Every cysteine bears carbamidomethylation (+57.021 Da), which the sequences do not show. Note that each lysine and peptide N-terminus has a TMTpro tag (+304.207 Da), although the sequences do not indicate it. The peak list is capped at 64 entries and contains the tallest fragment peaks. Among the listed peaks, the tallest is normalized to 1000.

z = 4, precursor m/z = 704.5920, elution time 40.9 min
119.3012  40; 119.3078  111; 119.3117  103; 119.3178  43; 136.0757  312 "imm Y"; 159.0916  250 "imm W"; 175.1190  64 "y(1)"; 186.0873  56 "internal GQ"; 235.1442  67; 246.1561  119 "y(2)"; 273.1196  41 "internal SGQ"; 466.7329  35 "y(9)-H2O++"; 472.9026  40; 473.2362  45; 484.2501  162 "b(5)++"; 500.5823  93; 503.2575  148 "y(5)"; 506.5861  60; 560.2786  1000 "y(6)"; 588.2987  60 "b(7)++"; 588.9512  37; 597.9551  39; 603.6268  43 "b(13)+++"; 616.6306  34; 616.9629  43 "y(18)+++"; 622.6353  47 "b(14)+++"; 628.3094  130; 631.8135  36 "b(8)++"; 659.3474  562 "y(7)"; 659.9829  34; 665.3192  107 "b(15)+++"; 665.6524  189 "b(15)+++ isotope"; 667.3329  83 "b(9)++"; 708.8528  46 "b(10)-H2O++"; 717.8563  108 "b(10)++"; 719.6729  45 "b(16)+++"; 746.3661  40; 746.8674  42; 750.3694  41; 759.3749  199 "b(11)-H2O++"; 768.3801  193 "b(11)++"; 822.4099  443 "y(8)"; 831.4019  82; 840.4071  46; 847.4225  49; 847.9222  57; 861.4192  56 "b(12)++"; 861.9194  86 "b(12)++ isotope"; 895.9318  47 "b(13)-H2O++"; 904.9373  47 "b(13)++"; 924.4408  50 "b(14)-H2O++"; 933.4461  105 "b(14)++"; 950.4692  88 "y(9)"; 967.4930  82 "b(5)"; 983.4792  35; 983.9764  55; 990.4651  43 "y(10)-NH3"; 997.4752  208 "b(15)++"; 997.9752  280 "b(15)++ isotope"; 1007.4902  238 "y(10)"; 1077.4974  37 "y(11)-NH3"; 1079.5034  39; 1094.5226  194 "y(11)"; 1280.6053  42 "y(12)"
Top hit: NNYRN[Deamidated]AHSATTWSGQYVGGAEAR
Match confidence: 0.60
Also possible: N[Deamidated]NYRNAHSATTWSGQYVGGAEAR, probability 0.25; NN[Deamidated]YRNAHSATTWSGQYVGGAEAR, probability 0.10

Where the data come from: Origin (species): Mus musculus. Recorded for this sample: extract: streptavidin-enriched biotinylated proteins. The peptides come from proteins digested with trypsin. These are HCD spectra.